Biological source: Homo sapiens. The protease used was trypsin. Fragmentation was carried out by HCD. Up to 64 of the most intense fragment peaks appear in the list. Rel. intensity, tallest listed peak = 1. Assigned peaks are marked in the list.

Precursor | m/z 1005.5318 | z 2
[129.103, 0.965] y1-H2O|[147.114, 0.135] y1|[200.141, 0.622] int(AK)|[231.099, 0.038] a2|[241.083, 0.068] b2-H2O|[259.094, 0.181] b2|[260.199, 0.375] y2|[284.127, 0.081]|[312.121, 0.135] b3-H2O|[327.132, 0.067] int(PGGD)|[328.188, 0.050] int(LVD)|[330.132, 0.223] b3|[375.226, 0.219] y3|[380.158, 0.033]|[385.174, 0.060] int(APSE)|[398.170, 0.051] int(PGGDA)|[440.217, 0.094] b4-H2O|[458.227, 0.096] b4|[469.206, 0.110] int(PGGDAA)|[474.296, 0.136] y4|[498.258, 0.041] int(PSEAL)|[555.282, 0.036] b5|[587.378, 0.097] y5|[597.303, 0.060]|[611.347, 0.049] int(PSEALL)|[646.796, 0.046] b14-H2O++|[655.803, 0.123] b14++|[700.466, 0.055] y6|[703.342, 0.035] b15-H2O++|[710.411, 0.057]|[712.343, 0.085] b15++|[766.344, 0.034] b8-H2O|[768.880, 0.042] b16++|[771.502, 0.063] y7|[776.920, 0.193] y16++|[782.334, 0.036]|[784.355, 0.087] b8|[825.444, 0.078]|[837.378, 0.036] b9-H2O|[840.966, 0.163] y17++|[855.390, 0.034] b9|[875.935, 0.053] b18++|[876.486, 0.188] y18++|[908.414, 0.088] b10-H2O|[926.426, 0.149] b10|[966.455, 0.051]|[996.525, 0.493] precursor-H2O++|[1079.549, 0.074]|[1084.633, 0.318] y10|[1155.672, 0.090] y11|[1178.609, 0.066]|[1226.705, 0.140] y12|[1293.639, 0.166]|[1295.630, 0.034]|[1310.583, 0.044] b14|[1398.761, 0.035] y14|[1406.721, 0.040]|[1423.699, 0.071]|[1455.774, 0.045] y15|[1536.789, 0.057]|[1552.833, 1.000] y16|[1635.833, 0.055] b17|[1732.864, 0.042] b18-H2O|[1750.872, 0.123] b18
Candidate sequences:
1. EEAKPGGDAAPSEALLVDIK | 99%
Chemical formula: C87H144N22O32
Monoisotopic mass: 2009.0317 Da
Bonds covered: 15 of 19
Taxon: Homo sapiens